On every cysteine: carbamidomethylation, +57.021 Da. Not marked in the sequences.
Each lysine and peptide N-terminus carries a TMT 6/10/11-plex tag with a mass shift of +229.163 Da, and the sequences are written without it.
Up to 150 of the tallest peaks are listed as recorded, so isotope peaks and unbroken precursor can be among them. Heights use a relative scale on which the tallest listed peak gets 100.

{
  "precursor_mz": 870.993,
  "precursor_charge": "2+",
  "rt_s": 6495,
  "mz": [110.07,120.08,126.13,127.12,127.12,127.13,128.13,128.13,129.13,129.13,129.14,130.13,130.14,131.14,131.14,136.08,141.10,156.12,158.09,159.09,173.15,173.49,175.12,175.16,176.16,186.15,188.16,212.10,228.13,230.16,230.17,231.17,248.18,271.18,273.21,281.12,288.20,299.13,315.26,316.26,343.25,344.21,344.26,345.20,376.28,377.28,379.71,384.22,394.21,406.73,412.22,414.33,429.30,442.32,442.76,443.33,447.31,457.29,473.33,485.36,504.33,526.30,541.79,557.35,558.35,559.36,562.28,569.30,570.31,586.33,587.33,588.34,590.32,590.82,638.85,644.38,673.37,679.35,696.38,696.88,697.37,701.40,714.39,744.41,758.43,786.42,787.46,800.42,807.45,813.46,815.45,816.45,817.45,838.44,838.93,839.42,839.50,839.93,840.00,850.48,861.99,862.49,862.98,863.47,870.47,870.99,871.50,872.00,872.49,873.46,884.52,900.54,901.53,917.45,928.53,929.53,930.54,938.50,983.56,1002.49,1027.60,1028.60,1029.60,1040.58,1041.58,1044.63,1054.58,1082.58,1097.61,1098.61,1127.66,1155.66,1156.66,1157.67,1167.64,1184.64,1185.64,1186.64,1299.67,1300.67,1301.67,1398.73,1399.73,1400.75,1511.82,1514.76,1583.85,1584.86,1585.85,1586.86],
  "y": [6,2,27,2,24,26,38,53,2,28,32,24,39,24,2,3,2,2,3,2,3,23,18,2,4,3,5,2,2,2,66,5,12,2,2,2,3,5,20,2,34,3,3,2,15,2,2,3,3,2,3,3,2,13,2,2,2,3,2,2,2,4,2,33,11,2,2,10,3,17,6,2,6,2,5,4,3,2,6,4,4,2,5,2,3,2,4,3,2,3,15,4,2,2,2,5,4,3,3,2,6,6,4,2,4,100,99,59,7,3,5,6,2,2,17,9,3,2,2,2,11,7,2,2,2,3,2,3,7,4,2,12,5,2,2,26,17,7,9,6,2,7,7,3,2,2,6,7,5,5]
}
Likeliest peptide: VVESGGGLVQPGGSLR 0.99
Modified residues: only the fixed ones | Chemical formula: C72[13C]4H130N21[15N]O24 | Monoisotopic mass: 1739.9733 Da | Explained intensity: 73% | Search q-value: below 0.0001 | Species: Sus scrofa | Precursor neutral mass: 1739.971 Da
Fragment assignments: 175.12 = y1, 288.20 = y2, 586.33 = y6, 714.39 = y7, 813.46 = y8, 983.56 = y10, 1040.58 = y11, 1097.61 = y12, 1184.64 = y13, 557.35 = b3, 644.38 = b4, 701.40 = b5, 758.43 = b6, 815.45 = b7, 928.53 = b8, 1027.60 = b9, 1155.66 = b10, 158.09 = y1-NH3, 271.18 = y2-NH3, 569.30 = y6-NH3, 696.38 = y7-H2O, 900.54 = a8, 1127.66 = a10, 861.99 = precursor-H2O^2+, 870.99 = precursor^2+, 212.10 = PGG internal, 228.13 = GGL internal, 299.13 = PGGS internal, 412.22 = PGGSL internal, 230.17 = tag ion, 126.13 = tag reporter, 127.12 = tag reporter, 127.12 = tag reporter, 127.13 = tag reporter, 128.13 = tag reporter, 128.13 = tag reporter, 129.13 = tag reporter, 129.13 = tag reporter, 129.14 = tag reporter, 130.13 = tag reporter, 130.14 = tag reporter, 131.14 = tag reporter, 131.14 = tag reporter, 231.17 = tag ion 13C, 558.35 = b3 13C, 559.36 = b3 13C2, 570.31 = y6-NH3 13C, 587.33 = y6 13C, 588.34 = y6 13C2, 816.45 = b7 13C, 817.45 = b7 13C2, 862.49 = precursor-H2O^2+ 13C, 862.98 = precursor-H2O^2+ 13C2, 871.50 = precursor^2+ 13C, 872.00 = precursor^2+ 13C2, 872.49 = precursor^2+ 13C3, 901.53 = a8 13C, 929.53 = b8 13C, 930.54 = b8 13C2, 1028.60 = b9 13C, 1029.60 = b9 13C2, 1041.58 = y11 13C, 1098.61 = y12 13C, 1156.66 = b10 13C, 1157.67 = b10 13C2, 1185.64 = y13 13C, 1186.64 = y13 13C2

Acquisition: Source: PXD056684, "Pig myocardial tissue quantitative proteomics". The sample material stems from Sus scrofa domesticus. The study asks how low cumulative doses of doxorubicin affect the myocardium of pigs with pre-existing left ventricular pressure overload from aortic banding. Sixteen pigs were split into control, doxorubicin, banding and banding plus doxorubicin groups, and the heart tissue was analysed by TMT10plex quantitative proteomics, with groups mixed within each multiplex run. Sample details: strain: Large White; material: myocardial tissue. Protease used: trypsin. Acquisition: HCD on Orbitrap Fusion.